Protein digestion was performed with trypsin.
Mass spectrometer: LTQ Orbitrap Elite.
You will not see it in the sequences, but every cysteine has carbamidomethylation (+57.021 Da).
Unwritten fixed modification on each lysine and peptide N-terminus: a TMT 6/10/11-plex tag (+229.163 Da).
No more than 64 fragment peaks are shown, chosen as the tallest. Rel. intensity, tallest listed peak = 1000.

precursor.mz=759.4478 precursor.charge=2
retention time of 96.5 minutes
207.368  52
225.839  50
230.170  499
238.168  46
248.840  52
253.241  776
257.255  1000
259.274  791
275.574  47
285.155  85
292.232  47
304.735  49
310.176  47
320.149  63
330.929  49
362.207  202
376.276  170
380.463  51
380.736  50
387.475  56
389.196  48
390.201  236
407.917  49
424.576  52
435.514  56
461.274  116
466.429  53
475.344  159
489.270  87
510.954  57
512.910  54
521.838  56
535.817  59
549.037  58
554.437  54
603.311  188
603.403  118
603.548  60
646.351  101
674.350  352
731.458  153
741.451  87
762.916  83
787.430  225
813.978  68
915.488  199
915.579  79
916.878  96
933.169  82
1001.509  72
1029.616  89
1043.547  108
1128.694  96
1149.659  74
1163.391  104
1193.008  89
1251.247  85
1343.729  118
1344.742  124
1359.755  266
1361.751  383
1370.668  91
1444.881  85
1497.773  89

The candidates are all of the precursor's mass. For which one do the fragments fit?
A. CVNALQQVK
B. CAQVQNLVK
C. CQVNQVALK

The answer is A. Per candidate, the matched b and y ions number 14 for A, 5 for B and 3 for C.

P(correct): 99%
Peak annotations:
230.170 → tag ion
285.155 → internal VNA
362.207 → a1+
376.276 → y1+
390.201 → b1+
461.274 → a2+
475.344 → y2+
489.270 → b2+
603.311 → b3+
603.403 → y3+
646.351 → a4+
674.350 → b4+
731.458 → y4+
787.430 → b5+
915.488 → b6+
915.579 → y6+
1029.616 → y7+
1043.547 → b7+
1128.694 → y8+